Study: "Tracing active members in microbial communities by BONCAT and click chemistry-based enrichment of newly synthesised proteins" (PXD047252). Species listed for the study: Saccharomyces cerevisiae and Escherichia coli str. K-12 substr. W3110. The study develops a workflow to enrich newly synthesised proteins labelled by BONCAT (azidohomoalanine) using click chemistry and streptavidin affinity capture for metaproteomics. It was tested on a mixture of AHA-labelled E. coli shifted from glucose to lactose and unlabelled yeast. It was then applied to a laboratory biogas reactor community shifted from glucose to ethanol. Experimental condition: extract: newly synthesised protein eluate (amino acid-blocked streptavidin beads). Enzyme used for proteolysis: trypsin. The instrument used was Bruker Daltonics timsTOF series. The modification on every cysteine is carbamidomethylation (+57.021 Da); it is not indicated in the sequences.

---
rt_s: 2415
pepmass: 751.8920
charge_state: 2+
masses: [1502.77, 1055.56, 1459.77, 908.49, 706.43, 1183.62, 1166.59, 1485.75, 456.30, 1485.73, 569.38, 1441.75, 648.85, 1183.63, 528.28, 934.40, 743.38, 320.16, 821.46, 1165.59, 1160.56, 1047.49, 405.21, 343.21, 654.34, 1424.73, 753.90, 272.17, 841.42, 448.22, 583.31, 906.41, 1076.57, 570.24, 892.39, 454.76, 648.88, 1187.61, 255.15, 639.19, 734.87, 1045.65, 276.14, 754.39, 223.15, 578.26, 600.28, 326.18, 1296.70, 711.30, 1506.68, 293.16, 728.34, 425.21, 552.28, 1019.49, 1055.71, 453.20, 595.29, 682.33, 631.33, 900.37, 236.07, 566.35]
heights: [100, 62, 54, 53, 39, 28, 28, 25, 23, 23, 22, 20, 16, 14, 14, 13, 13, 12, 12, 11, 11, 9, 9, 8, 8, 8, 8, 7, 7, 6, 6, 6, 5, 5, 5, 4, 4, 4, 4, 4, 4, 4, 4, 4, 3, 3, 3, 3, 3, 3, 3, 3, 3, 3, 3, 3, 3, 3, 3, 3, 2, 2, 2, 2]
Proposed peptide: [Carbamyl]-YIQFSDHIIAPR
Probability: 0.80
Observed mass: 1501.769 Da
Fragment assignments: y2 at 272.17; y3 at 343.21; y4 at 456.30; y5 at 569.38; y6 at 706.43; y7 at 821.46; y8 at 908.49; y8++ at 454.76; y9 at 1055.56; y9++ at 528.28; y10 at 1183.62; y11 at 1296.70; y11++ at 648.85; b2 at 320.16; b3 at 448.22; b4 at 595.29; b5 at 682.33; b7 at 934.40; b8 at 1047.49; b9 at 1160.56; y2-NH3 at 255.15; y3-NH3 at 326.18; y10-H2O at 1165.59; y10-NH3 at 1166.59; y10-H2O++ at 583.31; b4-NH3 at 578.26; a7 at 906.41; a8 at 1019.49; p-NH3++ at 743.38; p at 1502.77